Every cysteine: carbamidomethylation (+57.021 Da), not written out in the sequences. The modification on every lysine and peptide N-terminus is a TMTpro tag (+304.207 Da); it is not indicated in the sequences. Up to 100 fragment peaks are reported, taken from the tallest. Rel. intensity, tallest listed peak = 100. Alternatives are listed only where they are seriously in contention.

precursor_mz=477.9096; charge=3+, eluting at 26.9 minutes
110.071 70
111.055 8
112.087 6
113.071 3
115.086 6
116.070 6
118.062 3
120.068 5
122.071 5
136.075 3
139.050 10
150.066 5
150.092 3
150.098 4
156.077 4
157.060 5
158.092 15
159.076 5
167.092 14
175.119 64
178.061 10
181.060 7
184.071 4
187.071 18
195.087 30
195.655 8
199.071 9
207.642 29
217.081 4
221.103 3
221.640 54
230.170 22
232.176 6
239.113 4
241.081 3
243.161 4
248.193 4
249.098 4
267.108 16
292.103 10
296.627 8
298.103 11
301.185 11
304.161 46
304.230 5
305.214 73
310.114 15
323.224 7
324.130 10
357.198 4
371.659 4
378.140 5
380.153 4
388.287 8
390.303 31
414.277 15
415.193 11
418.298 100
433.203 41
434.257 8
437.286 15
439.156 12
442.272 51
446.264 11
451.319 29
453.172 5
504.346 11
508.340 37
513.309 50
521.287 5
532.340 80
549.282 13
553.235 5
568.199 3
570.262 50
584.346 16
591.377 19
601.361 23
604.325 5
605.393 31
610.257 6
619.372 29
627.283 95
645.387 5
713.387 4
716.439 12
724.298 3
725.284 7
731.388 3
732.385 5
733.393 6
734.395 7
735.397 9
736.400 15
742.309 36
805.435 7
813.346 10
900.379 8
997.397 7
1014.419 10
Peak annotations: [(175.119, "y1"), (304.161, "y2"), (433.203, "y3"), (570.262, "y4"), (627.283, "y5"), (742.309, "y6"), (371.659, "y6++"), (813.346, "y7"), (900.379, "y8"), (1014.419, "y9"), (418.298, "b1"), (532.340, "b2"), (619.372, "b3"), (805.435, "b5"), (158.092, "y1-NH3"), (415.193, "y3-H2O"), (553.235, "y4-NH3"), (610.257, "y5-NH3"), (724.298, "y6-H2O"), (725.284, "y6-NH3"), (997.397, "y9-NH3"), (601.361, "b3-H2O"), (390.303, "a1"), (504.346, "a2"), (591.377, "a3"), (159.076, "int SA"), (167.092, "int GH-CO"), (187.071, "int AN[Deamidated]"), (195.087, "int GH"), (239.113, "int HE-CO"), (249.098, "int HE-H2O"), (267.108, "int HE"), (310.114, "int N[Deamidated]GH"), (324.130, "int GHE"), (439.156, "int N[Deamidated]GHE"), (453.172, "int GHEE"), (110.071, "immonium H"), (112.087, "immonium R-NH3"), (305.214, "tag ion")]
Rank 1: LNSAN[Deamidated]GHEER (very high)
Mods: deamidation on N5 | Molecular formula: C52[13C]7H95N17[15N]2O22 | Monoisotopic mass: 1430.7075 Da | Precursor mass error: -0.3 ppm | Bond coverage: 9 of 9 | Measured neutral mass: 1430.707 Da

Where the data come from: The sample was sourced from Mus musculus. Sample details: material: chondrocytes; extract: total protein (unenriched); fraction: 03. Digestion protease: trypsin. Source instrument: Orbitrap Fusion Lumos.